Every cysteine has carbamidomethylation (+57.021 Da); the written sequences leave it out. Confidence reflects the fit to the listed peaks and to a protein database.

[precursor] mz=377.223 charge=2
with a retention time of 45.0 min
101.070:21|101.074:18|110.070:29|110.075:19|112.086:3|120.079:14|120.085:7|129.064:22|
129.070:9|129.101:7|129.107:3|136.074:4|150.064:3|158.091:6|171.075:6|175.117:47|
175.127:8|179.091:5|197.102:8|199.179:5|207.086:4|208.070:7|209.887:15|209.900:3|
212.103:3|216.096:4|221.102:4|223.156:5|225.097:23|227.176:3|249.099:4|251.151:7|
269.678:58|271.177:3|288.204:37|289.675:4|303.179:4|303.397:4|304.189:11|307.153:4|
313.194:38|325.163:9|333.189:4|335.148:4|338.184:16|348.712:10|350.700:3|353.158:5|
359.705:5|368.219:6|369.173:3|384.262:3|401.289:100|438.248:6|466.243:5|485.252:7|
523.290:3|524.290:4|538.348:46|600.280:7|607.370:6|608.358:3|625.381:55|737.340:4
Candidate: GASHLLR, probability 0.99
Modified residues: none | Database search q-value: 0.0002 | Protein match: AT02348p (UQCR-C2, Q9VV75) | Observed mass: 752.431 Da
Matched peaks:
m/z 401.289: y3
m/z 269.678: y4(2+)
m/z 625.381: y5
m/z 175.117: y1
m/z 538.348: y4
m/z 313.194: y5(2+)
m/z 288.204: y2
m/z 110.070: imm(H)
m/z 225.097: internal-SH
m/z 129.064: b2
m/z 101.070: a2
m/z 338.184: internal-SHL
m/z 304.189: y5-H2O(2+)
m/z 348.712: y6(2+)
m/z 325.163: a4
m/z 251.151: internal-HL
m/z 158.091: y1-NH3
m/z 607.370: y5-H2O
m/z 438.248: a5
m/z 368.219: prec-H2O(2+)
m/z 353.158: b4
m/z 466.243: b5
m/z 223.156: internal-HL-CO
m/z 335.148: b4-H2O
m/z 207.086: internal-SH-H2O
m/z 216.096: b3
m/z 384.262: y3-NH3
m/z 608.358: y5-NH3
m/z 271.177: y2-NH3
m/z 227.176: internal-LL

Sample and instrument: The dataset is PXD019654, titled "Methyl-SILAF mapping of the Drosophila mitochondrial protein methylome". Species sampled: Drosophila melanogaster. The protease here was trypsin. Fragmentation by HCD.